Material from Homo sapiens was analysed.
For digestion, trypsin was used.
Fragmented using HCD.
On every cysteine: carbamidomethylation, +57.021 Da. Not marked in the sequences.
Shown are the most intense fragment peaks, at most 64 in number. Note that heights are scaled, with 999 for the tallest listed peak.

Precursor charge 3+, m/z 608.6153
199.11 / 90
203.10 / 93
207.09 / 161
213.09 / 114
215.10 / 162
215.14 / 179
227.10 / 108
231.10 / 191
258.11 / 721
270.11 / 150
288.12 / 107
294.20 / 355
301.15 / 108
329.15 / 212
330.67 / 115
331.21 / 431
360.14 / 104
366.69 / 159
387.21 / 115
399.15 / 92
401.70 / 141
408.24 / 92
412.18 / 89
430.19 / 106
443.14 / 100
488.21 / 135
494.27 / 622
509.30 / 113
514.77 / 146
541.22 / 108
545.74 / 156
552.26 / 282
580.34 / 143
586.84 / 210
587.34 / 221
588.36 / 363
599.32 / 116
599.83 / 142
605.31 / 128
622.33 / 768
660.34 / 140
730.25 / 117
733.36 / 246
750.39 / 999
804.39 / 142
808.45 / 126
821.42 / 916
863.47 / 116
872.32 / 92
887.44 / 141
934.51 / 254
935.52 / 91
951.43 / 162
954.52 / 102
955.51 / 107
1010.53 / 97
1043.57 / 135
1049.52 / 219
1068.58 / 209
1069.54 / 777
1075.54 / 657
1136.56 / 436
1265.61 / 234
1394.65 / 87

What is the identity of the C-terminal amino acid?
Arginine, written R.

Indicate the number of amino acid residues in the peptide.
Residues: 16.

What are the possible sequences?
[Carbamyl]-VDATEESDLAQQYGVR - 99%

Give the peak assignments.
203.10,internal-TE-CO
213.09,internal-TE-H2O
231.10,internal-TE
258.11,b2
270.11,internal-DAT-H2O
288.12,internal-DAT
301.15,a3
329.15,b3
331.21,y3
360.14,internal-TEE
412.18,b4-H2O
430.19,b4
494.27,y4
541.22,b5-H2O
622.33,y5
733.36,y6-NH3
750.39,y6
821.42,y7
872.32,b8-H2O
934.51,y8
1136.56,y10
1265.61,y11
1394.65,y12

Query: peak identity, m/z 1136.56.
m/z: 1136.56 | Ion: y10 | Description: the last 10 residues (SDLAQQYGVR), charge 1+